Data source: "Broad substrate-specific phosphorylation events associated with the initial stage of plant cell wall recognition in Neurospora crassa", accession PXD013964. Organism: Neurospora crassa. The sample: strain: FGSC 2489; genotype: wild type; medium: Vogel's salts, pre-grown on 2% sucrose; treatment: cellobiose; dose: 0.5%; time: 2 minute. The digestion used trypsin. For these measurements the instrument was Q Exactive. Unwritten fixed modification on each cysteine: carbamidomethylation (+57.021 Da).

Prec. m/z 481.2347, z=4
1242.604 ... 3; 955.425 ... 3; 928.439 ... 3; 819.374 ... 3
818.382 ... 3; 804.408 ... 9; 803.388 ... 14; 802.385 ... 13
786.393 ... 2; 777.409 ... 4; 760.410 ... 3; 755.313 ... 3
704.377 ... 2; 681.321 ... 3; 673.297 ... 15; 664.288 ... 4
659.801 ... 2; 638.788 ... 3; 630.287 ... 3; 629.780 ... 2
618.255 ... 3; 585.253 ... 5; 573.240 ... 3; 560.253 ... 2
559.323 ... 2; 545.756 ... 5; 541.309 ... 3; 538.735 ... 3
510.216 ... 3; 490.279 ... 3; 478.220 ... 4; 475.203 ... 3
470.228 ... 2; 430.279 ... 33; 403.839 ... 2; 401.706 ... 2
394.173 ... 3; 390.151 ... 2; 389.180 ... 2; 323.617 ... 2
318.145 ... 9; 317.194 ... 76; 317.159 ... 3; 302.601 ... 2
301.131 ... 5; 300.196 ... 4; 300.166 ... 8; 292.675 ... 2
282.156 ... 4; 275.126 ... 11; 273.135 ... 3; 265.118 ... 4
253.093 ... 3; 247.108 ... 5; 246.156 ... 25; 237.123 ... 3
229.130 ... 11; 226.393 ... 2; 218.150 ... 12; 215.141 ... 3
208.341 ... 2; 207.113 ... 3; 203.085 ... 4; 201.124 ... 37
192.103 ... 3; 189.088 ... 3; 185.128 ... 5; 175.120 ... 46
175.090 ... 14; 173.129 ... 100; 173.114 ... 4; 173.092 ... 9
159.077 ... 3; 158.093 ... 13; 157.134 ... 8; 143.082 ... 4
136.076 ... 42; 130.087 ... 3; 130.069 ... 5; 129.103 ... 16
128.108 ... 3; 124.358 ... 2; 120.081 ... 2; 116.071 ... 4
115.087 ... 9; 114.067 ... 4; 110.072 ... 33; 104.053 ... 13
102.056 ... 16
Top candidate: SLVEDHHHYTGSELAAR (confidence 99%)
Modifications: none
Chemical formula: C82H124N26O28
Calculated monoisotopic mass: 1920.9078 Da
Mass error: +1.0 ppm
Neutral mass: 1920.910 Da
Residues the ladder does not order: S1-L2, E4-H6, T10-G11
Fragment annotation: Imm-E = 102.056, Imm-H = 110.072, internal AA-CO = 115.087, Imm-Y = 136.076, internal AA = 143.082, internal LA-CO = 157.134, y1-NH3 = 158.093, internal TG = 159.077, a2 = 173.129, y1 = 175.120, internal LA = 185.128, b2 = 201.124, y2-NH3 = 229.130, internal YT-CO = 237.123, y2 = 246.156, internal YT-H2O = 247.108, internal DH = 253.093, internal YT = 265.118, internal HY-CO = 273.135, internal HH = 275.126, y3-NH3 = 300.166, b3 = 300.196, internal HY = 301.131, y3 = 317.194, internal DHH = 390.151, y4 = 430.279, b8++ = 478.220, y5-H2O = 541.309, y5 = 559.323, b11-H2O++ = 629.780, b11-H2O++ iso1 = 630.287, b11++ = 638.788, b12-H2O++ = 673.297, b6 = 681.321, y8 = 804.408, b7 = 818.382, b8 = 955.425